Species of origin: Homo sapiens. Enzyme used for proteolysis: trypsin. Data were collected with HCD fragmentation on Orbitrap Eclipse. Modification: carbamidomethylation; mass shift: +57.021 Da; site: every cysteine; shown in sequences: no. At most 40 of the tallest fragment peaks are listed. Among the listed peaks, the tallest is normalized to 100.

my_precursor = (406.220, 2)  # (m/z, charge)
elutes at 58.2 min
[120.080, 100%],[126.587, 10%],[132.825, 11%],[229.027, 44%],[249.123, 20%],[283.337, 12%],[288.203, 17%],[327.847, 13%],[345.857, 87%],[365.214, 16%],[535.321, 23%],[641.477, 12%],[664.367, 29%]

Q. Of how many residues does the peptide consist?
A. Peptide length = 7 residues.

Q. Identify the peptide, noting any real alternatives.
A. FEGLFAK (confidence 0.98)

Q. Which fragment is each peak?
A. y3+ 365.214, y5+ 535.321, y6+ 664.367, a2+ 249.123, F immonium 120.080

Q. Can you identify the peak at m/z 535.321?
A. The annotation at m/z 535.321 is y5+, which stands for the last 5 residues (GLFAK), charge 1+.

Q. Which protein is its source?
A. Phospholipid-transporting ATPase ABCA3 (ABCA3, Q99758), residues 806 to 812.

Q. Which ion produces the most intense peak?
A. That's F immonium at m/z 120.080, in other words the immonium ion of phenylalanine.